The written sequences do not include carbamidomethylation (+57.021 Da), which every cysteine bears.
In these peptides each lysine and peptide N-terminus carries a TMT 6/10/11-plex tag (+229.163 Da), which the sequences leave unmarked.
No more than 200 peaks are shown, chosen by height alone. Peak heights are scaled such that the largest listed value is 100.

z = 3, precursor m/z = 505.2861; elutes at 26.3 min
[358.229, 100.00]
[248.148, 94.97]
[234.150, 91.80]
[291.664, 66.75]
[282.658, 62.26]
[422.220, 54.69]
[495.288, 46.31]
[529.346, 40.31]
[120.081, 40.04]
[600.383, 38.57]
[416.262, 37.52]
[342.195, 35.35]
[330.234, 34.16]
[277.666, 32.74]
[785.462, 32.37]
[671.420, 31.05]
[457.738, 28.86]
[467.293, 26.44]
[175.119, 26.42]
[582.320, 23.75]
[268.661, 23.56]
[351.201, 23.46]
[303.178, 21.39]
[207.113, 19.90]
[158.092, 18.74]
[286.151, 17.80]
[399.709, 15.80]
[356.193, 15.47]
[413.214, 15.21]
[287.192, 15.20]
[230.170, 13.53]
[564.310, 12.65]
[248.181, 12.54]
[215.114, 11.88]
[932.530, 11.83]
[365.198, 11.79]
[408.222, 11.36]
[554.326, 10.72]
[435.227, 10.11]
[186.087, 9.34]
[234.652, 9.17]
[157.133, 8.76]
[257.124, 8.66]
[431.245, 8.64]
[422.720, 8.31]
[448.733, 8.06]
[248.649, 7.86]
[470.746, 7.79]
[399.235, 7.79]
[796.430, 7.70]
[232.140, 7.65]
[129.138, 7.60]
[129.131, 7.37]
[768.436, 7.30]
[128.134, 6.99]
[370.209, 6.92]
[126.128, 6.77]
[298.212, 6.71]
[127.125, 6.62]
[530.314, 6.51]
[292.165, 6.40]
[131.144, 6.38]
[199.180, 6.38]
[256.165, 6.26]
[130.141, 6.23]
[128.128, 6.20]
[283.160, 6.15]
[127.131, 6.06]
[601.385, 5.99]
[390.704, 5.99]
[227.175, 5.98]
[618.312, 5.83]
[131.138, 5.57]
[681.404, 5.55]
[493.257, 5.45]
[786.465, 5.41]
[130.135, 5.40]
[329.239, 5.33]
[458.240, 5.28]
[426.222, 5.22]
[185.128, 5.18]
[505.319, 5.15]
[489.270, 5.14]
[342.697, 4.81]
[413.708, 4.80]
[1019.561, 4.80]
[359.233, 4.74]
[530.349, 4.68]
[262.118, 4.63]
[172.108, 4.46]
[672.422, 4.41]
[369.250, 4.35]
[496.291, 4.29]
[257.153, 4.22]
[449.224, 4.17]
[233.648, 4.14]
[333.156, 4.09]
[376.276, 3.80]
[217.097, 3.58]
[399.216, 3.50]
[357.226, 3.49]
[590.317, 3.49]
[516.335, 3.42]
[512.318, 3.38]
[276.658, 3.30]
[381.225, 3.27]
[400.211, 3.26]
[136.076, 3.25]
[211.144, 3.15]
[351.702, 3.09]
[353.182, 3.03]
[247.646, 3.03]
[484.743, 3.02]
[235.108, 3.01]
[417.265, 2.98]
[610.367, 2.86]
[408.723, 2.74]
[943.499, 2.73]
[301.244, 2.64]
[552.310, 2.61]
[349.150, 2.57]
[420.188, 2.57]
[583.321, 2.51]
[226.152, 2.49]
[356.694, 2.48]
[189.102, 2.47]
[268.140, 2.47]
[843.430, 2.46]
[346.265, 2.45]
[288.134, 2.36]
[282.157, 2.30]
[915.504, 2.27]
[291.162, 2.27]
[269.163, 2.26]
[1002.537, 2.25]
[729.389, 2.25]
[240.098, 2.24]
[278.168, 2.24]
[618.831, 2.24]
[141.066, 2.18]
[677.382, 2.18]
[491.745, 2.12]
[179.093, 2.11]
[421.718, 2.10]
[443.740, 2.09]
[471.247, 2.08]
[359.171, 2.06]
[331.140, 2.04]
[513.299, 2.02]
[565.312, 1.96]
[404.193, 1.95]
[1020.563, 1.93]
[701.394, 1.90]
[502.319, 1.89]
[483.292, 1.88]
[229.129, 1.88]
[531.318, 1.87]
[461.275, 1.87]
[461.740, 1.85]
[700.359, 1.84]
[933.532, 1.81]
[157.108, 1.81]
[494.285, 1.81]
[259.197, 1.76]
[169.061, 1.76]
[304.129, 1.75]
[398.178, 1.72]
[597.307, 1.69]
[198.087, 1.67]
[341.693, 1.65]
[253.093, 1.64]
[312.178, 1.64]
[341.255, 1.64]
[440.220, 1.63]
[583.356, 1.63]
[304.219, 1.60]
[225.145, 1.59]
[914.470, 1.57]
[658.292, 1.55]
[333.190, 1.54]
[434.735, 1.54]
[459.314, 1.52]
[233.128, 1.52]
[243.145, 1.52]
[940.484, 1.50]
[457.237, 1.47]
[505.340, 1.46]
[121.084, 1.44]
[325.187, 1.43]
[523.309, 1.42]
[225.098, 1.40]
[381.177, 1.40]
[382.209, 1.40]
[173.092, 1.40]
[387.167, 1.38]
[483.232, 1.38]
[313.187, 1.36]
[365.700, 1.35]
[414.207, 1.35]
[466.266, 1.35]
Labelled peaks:
mz,ion
120.08,imm. F
121.08,imm. F iso1
126.13,reporter ion
127.13,reporter ion
127.13,reporter ion
128.13,reporter ion
128.13,reporter ion
129.13,reporter ion
129.14,reporter ion
130.14,reporter ion
130.14,reporter ion
131.14,reporter ion
131.14,reporter ion
157.11,y1-H2O+
157.13,int. AL-CO
158.09,y1-NH3+
175.12,y1+
185.13,int. AL
186.09,int. NA
199.18,int. LL-CO
207.11,int. SF-CO
215.11,y2-NH3+
217.10,int. SF-H2O
225.10,int. HS
227.18,int. LL
230.17,tag ion
232.14,y2+
235.11,int. SF
248.15,b3++
248.65,b3++ iso1
256.17,int. AAL
257.12,int. NAA
259.20,a1+
262.12,int. FN
282.66,b4-H2O++
283.16,b4-H2O++ iso1
286.15,y3-NH3+
287.19,b1+
291.66,b4++
292.17,b4++ iso1
298.21,int. ALL
303.18,y3+
330.23,a2+
331.14,int. SFN-H2O
333.16,int. FNA
349.15,int. SFN
356.19,b5-H2O++
356.69,b5-H2O++ iso1
358.23,b2+
359.23,b2+ iso1
365.20,b5++
365.70,b5++ iso1
369.25,int. AALL
370.21,int. NAAL
399.24,y4-NH3+
404.19,int. FNAA
413.21,b6-H2O++
413.71,b6-NH3++
414.21,b6-NH3++ iso1
416.26,y4+
417.27,y4+ iso1
420.19,int. SFNA
422.22,b6++
422.72,b6++ iso1
448.73,b7-H2O++
449.22,b7-NH3++
457.74,b7++
458.24,b7++ iso1
467.29,a3+
484.74,b8-NH3++
493.26,b8++
495.29,b3+
496.29,b3+ iso1
512.32,y5-NH3+
529.35,y5+
530.35,y5+ iso1
554.33,a4+
564.31,b4-H2O+
565.31,b4-H2O+ iso1
582.32,b4+
583.32,b4+ iso1
583.36,y6-NH3+
600.38,y6+
601.39,y6+ iso1
671.42,y7+
672.42,y7+ iso1
701.39,a5+
729.39,b5+
768.44,y8-NH3+
785.46,y8+
786.47,y8+ iso1
843.43,b6+
914.47,b7+
915.50,y9-NH3+
932.53,y9+
933.53,y9+ iso1
1002.54,y10-NH3+
1019.56,y10+
1020.56,y10+ iso1
Top hit: GAHSFNAALLAGR (secure)
Calculated monoisotopic mass: 1512.8364 Da
Source protein: Serine dehydratase-like (Sdsl, A0A6N3IN21)
Protein positions: 203-215
Taxon: Rattus norvegicus
Order not fixed by the main ion series: none

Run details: The sample material stems from Rattus norvegicus. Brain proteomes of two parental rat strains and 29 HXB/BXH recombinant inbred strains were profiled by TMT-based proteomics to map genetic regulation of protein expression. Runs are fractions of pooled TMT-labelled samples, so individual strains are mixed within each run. Sample details: material: whole brain. Digestion of the proteins employed trypsin. MS instrument: Orbitrap Fusion | fragmentation: HCD.